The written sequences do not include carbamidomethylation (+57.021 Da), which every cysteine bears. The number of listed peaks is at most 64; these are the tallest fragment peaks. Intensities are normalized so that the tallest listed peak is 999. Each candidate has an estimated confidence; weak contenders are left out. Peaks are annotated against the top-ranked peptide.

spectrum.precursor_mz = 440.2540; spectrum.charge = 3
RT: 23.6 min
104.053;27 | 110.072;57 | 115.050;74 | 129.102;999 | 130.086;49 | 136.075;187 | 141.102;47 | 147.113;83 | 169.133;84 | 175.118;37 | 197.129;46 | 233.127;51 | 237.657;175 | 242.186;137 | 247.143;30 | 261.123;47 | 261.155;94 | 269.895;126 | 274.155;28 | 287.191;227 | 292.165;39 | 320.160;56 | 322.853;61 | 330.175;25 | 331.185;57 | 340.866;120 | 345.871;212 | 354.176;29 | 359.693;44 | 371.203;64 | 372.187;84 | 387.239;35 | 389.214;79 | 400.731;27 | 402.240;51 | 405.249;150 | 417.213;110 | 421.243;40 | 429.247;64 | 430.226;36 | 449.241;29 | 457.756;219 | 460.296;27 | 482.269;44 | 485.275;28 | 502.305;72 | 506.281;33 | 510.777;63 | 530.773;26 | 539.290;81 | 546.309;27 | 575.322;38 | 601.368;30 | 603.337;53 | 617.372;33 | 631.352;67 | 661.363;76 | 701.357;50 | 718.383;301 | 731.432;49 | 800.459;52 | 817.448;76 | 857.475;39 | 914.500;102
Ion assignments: [(147.113, "y1+ +K"), (261.155, "y2+ +N"), (389.214, "y3+ +Q"), (631.352, "y4+ +K[GG]"), (718.383, "y5+ +S"), (359.693, "y5++"), (817.448, "y6+ +V"), (914.500, "y7+ +P"), (457.756, "y7++"), (539.290, "y8++ +Y"), (603.337, "y9++ +K"), (242.186, "b2+ +LK"), (405.249, "b3+ +Y"), (502.305, "b4+ +P"), (601.368, "b5+ +V"), (129.102, "y1-H2O+"), (130.086, "y1-NH3+"), (371.203, "y3-H2O+"), (372.187, "y3-NH3+"), (701.357, "y5-NH3+"), (449.241, "y7-NH3++"), (530.773, "y8-NH3++"), (387.239, "b3-H2O+"), (485.275, "b4-NH3+"), (429.247, "int(VSK[GG])"), (136.075, "Y immonium")]
Call: LKYPVSK[GG]QNK
Confidence: high, 99%
Alternative assignments: nothing close
Calculated mass: 1317.7405 Da
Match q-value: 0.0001
Source protein: Tyrosine-protein kinase BTK (Btk, P35991)
Neutral mass: 1317.740 Da

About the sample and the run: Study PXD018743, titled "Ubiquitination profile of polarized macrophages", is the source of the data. The analysed material came from Mus musculus. The proteins were cleaved with trypsin. Instrument used: Q Exactive. Fragmentation used: HCD.